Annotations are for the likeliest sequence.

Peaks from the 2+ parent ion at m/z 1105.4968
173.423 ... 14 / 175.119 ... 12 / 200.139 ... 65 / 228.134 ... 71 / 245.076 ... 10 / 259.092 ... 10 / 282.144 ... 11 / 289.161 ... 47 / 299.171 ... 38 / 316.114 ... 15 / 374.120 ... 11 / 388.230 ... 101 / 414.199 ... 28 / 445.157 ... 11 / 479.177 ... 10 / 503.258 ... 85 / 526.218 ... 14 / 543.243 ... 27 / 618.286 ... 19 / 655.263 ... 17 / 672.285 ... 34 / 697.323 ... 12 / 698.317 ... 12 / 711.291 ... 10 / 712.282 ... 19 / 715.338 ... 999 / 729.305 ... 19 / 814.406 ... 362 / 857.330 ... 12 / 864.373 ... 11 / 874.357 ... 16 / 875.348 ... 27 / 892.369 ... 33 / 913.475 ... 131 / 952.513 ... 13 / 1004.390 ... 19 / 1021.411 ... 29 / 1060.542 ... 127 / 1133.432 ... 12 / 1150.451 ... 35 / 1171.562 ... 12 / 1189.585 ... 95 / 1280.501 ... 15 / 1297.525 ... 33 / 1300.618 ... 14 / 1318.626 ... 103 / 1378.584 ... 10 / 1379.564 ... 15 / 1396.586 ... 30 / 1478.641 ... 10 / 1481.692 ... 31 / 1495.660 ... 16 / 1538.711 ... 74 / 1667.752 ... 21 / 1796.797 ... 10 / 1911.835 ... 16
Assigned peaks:
175.119	y1
289.161	y3
388.230	y4
503.258	y5
618.286	y6
715.338	y7
814.406	y8
913.475	y9
1060.542	y10
1189.585	y11
1318.626	y12
1481.692	y13
1538.711	y14
1667.752	y15
1796.797	y16
1911.835	y17
228.134	b2
299.171	b3
414.199	b4
543.243	b5
672.285	b6
729.305	b7
892.369	b8
1021.411	b9
1150.451	b10
1297.525	b11
1396.586	b12
1495.660	b13
697.323	y7-H2O
698.317	y7-NH3
1300.618	y12-H2O
282.144	b3-NH3
526.218	b5-NH3
655.263	b6-NH3
711.291	b7-H2O
712.282	b7-NH3
874.357	b8-H2O
875.348	b8-NH3
1004.390	b9-NH3
1133.432	b10-NH3
1280.501	b11-NH3
1378.584	b12-H2O
1379.564	b12-NH3
1478.641	b13-NH3
200.139	a2
864.373	a8
245.076	int(DE)
259.092	int(EE)
316.114	int(ADE)
374.120	int(DEE)
445.157	int(ADEE)
479.177	int(EEGY)
Call: NLADEEGYEEFVVPDDVGGR
Estimated confidence: secure, 99%
Molecular formula: C95H140N24O37; Calculated monoisotopic mass: 2208.9811 Da; Share of listed intensity explained: 98%; Cleavages seen: 17 of 19; Protein match: Glucose-6-phosphate isomerase (pgi, A0ABV1D7W7); Residues: 189-208; Species: Enterocloster hominis

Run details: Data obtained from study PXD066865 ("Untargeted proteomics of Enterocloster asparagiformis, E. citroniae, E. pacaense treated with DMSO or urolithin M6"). Conditions of this sample: material: cell lysate; treatment: vehicle (DMSO); time: 4 h. Proteins were cut into peptides with trypsin. The instrument was Orbitrap Fusion.